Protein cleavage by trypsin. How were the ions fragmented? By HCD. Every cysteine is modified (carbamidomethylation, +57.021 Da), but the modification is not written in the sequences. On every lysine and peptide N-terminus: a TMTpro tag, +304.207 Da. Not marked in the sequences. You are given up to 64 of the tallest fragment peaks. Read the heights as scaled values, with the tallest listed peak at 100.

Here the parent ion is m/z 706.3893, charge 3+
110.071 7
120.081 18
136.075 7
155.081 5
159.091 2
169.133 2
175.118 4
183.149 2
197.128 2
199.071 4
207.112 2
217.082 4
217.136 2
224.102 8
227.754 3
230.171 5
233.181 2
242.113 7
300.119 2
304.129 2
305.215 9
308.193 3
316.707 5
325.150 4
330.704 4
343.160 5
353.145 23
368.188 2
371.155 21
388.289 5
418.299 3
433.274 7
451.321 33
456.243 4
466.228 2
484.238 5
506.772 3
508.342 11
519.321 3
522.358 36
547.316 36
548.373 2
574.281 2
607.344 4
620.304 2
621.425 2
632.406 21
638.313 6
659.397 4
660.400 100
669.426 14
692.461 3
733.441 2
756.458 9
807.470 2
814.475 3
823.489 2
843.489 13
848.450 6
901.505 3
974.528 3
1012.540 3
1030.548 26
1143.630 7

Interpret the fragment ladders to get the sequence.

The uncharged mass of the precursor at m/z 706.3893 (3+) is 2116.146 Da.

For the y series, read from the C-terminus and start from water plus a proton (19.018):
y1 451.321: +432.303 = K(+304.21)
y2 522.358: +71.037 = A
y3 669.426: +147.068 = F
y4 756.458: +87.032 = S
y5 843.489: +87.031 = S
y6 974.528: +131.039 = M
Last y ion to whole peptide (MH+): 1142.63 = an unassigned stretch

b ions in order from the N-terminus, measured from a proton (1.007):
b1 433.274: +432.267 = Q with the terminal +304.21
b2 547.316: +114.042 = N
b3 660.400: +113.084 = L/I
b5 814.475: +154.075 = a gap consistent with G + P
b6 901.505: +87.030 = S
b7 1030.548: +129.043 = E
b8 1143.630: +113.082 = L/I

So far the sequence reads QNL{154.075}SELMSSFAK, with masses in place of the unread parts. I and L are not distinguished.

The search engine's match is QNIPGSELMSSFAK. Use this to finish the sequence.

The gap of 154.075 is PG, calculated 154.074.
Calculated mass 2116.148 Da; observed 2116.146 Da.

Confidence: 0.99
Fragment assignments:
* 451.321 = y1
* 522.358 = y2
* 669.426 = y3
* 756.458 = y4
* 843.489 = y5
* 974.528 = y6
* 433.274 = b1
* 547.316 = b2
* 660.400 = b3
* 814.475 = b5
* 901.505 = b6
* 1030.548 = b7
* 1143.630 = b8
* 1012.540 = b7-H2O
* 519.321 = a2
* 632.406 = a3
* 155.081 = internal PG
* 199.071 = internal SE-H2O
* 217.082 = internal SE
* 224.102 = internal PGS-H2O
* 242.113 = internal PGS
* 371.155 = internal PGSE
* 484.238 = internal PGSEL
* 120.081 = immonium F
* 305.215 = tag ion